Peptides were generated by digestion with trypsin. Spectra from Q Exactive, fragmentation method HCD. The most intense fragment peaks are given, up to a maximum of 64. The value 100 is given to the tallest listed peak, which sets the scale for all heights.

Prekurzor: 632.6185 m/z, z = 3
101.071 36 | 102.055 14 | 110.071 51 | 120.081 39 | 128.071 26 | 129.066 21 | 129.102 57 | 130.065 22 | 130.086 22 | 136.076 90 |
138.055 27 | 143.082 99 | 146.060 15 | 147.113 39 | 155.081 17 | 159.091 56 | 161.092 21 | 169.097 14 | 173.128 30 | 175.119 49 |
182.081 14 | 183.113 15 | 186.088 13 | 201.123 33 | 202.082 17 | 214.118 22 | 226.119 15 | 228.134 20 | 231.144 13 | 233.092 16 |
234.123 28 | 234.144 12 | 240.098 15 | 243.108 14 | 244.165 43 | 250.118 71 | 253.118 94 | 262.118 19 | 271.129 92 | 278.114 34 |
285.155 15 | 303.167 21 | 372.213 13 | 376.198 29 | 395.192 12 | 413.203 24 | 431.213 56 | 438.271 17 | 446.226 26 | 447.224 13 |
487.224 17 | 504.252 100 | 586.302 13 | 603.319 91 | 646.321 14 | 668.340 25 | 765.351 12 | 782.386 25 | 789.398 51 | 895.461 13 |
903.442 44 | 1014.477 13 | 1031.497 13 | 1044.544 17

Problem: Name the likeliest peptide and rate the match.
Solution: NYNSGSGGQQNWVQNSR
Estimated confidence: almost certain

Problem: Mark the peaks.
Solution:
101.07	Imm-Q
136.08	Imm-Y
159.09	Imm-W
175.12	y1
202.08	int. GSG
243.11	int. GGQ
250.12	a2
278.11	b2
376.20	y3
487.22	y4-NH3
504.25	y4
603.32	y5
789.40	y6
903.44	y7
1014.48	y8-NH3
1031.50	y8

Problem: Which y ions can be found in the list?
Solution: y1, y3, y4, y5, y6, y7 and y8.

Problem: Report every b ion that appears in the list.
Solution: b2.